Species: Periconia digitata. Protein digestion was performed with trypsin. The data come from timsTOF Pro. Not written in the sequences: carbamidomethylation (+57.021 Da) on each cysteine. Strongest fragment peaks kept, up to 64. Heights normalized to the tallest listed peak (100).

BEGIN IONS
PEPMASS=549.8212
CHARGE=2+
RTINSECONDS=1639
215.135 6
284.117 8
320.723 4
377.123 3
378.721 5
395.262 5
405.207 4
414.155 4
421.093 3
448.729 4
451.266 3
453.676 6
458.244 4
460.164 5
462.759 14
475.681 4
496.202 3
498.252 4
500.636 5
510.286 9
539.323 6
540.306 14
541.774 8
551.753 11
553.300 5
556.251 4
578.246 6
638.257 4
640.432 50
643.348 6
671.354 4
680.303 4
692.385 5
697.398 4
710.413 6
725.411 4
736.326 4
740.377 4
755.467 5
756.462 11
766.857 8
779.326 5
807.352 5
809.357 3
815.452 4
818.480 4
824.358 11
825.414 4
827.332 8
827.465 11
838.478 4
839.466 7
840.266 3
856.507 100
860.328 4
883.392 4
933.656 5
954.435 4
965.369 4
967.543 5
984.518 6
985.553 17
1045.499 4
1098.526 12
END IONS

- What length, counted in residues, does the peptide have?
  Length: 10 residues.

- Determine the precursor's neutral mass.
  1097.628 Da = 2 × (m/z − 1.00728).

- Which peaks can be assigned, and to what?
  640.432  y6+
320.723  y6++
755.467  y7+ +D
856.507  y8+ +T
985.553  y9+ +E
556.251  b5+
740.377  b7+ +AI
839.466  y8-NH3+
967.543  y9-H2O+
215.135  a2+
395.262  internal PAIL

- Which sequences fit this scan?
  LETDPAILVK
ID confidence: firm, 99%